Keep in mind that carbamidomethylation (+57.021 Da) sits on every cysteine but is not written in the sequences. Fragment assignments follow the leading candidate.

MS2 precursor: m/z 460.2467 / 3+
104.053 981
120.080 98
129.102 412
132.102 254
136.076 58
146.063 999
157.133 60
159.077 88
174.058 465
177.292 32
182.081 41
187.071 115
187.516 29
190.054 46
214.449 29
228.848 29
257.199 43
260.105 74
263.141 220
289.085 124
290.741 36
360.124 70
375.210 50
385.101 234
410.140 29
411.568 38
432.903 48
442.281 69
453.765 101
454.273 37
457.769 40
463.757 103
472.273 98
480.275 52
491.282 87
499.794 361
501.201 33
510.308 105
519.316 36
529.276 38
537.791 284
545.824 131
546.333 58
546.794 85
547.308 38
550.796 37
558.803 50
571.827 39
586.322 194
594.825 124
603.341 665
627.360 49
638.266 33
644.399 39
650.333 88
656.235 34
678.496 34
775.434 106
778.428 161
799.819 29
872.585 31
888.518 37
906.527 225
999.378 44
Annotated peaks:
y1: 132.102
y2: 263.141
y5: 650.333
y6: 778.428
y7: 906.527
y7++: 453.765
y8++: 510.308
y9++: 545.824
y10++: 603.341
b1: 174.058
b2: 289.085
b3: 360.124
b9++: 558.803
y10-NH3++: 594.825
a1: 146.063
int DA-CO: 159.077
int DA: 187.071
int KK: 257.199
int MQ: 260.105
imm(M): 104.053
Putative peptide: [Acetyl]-MDAIKKKMQML, 0.99
Modifications: acetylation on the N-terminus | Monoisotopic mass: 1377.7182 Da | Precursor mass error: +0.0 ppm | Explained intensity: 60% | Bond coverage: 8 of 10 | Residues the ladder does not order: K7-Q9

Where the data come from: The sample was taken from Homo sapiens. The technique used to fragment the peptides was HCD.